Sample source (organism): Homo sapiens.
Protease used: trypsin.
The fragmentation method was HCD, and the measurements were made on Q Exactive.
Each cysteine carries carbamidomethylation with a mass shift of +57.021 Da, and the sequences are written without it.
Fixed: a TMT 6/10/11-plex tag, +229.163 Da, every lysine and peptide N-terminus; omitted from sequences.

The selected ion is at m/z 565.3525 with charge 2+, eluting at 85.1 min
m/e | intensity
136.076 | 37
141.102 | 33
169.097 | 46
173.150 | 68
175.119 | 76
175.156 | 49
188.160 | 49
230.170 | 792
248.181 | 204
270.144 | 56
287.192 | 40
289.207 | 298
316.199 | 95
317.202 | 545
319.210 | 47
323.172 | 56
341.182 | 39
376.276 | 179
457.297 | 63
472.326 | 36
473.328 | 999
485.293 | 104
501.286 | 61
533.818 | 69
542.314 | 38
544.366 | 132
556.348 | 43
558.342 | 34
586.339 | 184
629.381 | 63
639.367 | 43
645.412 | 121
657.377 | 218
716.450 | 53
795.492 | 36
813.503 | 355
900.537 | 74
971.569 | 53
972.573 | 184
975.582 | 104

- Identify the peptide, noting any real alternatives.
  1. SPATAPK	99%

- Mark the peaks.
    376.276 y1
  473.328 y2
  544.366 y3
  645.412 y4
  716.450 y5
  813.503 y6
  317.202 b1
  485.293 b3
  586.339 b4
  657.377 b5
  795.492 y6-H2O
  639.367 b5-H2O
  289.207 a1
  457.297 a3
  558.342 a4
  629.381 a5
  556.348 p-H2O++
  141.102 int. PA-CO
  169.097 int. PA
  270.144 int. PAT
  341.182 int. PATA
  230.170 intact tag

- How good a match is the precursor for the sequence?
  The error is -0.4 ppm, given a calculated m/z of 565.3527.